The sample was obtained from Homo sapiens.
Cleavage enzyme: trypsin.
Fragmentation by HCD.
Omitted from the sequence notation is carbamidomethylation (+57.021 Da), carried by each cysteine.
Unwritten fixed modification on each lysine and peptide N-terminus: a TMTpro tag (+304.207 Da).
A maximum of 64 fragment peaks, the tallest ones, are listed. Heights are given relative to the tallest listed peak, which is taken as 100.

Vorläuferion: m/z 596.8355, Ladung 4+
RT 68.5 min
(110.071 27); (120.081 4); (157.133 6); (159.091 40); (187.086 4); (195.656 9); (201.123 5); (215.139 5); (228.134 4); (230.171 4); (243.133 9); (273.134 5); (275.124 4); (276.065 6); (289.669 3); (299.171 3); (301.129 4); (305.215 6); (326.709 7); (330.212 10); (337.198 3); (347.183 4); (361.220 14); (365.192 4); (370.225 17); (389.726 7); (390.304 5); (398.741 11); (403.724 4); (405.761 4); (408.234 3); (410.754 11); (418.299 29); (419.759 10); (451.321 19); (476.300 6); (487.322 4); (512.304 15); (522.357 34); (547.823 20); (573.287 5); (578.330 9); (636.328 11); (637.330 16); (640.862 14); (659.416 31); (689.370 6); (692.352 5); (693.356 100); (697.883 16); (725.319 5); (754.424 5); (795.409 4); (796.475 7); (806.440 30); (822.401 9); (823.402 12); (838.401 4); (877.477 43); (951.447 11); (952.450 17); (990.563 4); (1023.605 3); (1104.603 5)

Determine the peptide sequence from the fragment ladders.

Converting the precursor at m/z 596.8355 (4+) to neutral mass gives 2383.313 Da.

y-ion ladder, read starting at the C-terminus, from H2O plus a proton (19.018):
y1 451.321: +432.303 = K(+304.21)
y2 522.357: +71.036 = A
y3 659.416: +137.059 = H
y4 796.475: +137.059 = H
y(n) 1023.605: +227.130 = possibly A + R, or L/I + N, or Q + V (order not shown)
Step from the final y ion to the whole peptide (MH+): 1360.72 = an unresolved gap

Stepping through the b ions from the N-terminus, beginning from a proton (1.007):
b1 418.299: +417.292 = L/I with the terminal +304.21
b2 578.330: +160.031 = C(+57.02)
b3 693.356: +115.026 = D
b4 806.440: +113.084 = L/I
b5 877.477: +71.037 = A
b6 990.563: +113.086 = L/I
b7 1104.603: +114.040 = N

Joining the ladders at b 1104.603 and y 1023.605: 257.12 = possibly A + W, or E + Q (order not shown)

Putting the steps together: LCDLALN[257.12][227.130]HHAK. This is not a full sequence. Leu and Ile weigh the same, so both are written L.

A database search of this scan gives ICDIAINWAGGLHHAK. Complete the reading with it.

- WA: calculated 257.116, observed 257.12
- GGL: calculated 227.127, observed 227.130
Total: 2383.308 Da calculated, 2383.313 Da from the precursor.

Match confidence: 0.99
Peak annotations: 110.071 [imm H] | 159.091 [imm W] | 228.134 [int. IN] | 273.134 [int. NW-CO] | 275.124 [int. HH] | 276.065 [int. CD] | 299.171 [int. AIN] | 301.129 [int. NW] | 305.215 [whole tag] | 330.212 [y3++] | 365.192 [int. GGLH] | 390.304 [a1] | 398.741 [y4++] | 418.299 [b1] | 451.321 [y1] | 512.304 [y7++] | 522.357 [y2] | 547.823 [y8++] | 578.330 [b2] | 640.862 [y9++] | 659.416 [y3] | 689.370 [y10-NH3++] | 693.356 [b3] | 697.883 [y10++] | 754.424 [y11++] | 796.475 [y4] | 806.440 [b4] | 877.477 [b5] | 990.563 [b6] | 1023.605 [y7] | 1104.603 [b7]